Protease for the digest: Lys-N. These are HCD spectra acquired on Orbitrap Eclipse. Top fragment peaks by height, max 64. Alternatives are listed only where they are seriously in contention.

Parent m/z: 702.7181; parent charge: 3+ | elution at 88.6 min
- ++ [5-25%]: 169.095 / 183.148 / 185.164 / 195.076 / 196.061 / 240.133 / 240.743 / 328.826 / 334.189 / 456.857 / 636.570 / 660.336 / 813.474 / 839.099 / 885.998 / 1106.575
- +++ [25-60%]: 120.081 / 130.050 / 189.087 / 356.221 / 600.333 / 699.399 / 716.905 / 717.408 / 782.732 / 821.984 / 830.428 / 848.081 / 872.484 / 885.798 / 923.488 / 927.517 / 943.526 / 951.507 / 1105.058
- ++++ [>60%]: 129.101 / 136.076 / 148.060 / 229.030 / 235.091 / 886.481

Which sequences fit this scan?
- KELQTVLSTYLRPLQTSE (0.99)

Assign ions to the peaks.
235.091 (y2), 148.060 (y1), 136.076 (imm. Y), 699.399 (b6), 943.526 (y8), 717.408 (b12++ M+1), 189.087 (internal-ST), 821.984 (b14++), 130.050 (y1-H2O), 716.905 (b12++), 830.428 (y7), 600.333 (b5), 927.517 (b16-H2O++), 885.998 (b15++), 813.474 (b14-NH3++), 1106.575 (y9), 240.133 (b2-H2O)

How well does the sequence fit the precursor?
Theory gives m/z 702.7196; the error is then -2.1 ppm.

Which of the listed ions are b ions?
b5, b6, b12, b14 and b15.